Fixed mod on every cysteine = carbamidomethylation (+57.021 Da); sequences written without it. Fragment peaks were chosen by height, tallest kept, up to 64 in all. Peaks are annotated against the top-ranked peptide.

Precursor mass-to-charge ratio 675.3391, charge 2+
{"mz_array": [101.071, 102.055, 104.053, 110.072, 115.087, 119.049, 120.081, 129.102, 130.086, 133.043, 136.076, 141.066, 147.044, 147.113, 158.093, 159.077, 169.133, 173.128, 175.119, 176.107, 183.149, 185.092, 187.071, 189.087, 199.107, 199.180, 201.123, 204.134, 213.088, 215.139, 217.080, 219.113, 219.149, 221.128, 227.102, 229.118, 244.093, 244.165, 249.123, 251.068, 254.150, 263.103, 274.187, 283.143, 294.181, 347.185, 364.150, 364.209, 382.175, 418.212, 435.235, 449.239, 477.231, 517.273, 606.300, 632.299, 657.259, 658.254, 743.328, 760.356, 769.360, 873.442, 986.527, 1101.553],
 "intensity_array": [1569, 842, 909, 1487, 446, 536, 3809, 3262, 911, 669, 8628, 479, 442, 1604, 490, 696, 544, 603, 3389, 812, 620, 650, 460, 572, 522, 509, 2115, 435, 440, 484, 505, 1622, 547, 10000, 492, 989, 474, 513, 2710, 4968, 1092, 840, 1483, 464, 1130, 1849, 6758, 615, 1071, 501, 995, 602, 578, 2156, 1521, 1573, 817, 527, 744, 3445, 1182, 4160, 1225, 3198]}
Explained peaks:
101.071  Imm-Q
102.055  Imm-E
120.081  Imm-F
158.093  y1-NH3
175.119  y1
201.123  internal-DI-CO
221.128  a2
229.118  internal-DI
244.093  internal-QD
249.123  b2
263.103  internal-FD
274.187  y2
364.150  b3
449.239  a4
477.231  b4
517.273  y4
632.299  y5
743.328  y6-NH3
760.356  y6
873.442  y7
986.527  y8
1101.553  y9
Best hit: TFDILQDNEVR
Certainty: 99%
Molecular formula: C58H92N16O21; Monoisotopic mass: 1348.6623 Da; Backbone bonds with an ion: 8 of 10; Precursor neutral mass: 1348.664 Da; Stretches of unproven order: T1-F2, N8-E9

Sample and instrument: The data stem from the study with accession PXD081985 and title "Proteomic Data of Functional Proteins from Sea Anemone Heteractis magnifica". Proteins of the sea anemone Heteractis magnifica tentacle and column were profiled by integrating transcriptome and shotgun proteomics to catalogue venom and functional protein families. This deposit holds tissue proteome runs; the tissues were compared descriptively. Tissue lysed in urea buffer with protease inhibitors, 10 kDa ultrafiltration, TCEP reduction, iodoacetamide alkylation, acetone precipitation, trypsin digestion, C18 desalting; Easy-nanoLC 1200 with Q Exactive Plus, positive mode, HCD data-dependent acquisition. Sample details: organism: Heteractis magnifica; material: tentacle tissue. The sample was digested using trypsin. Acquired with HCD fragmentation.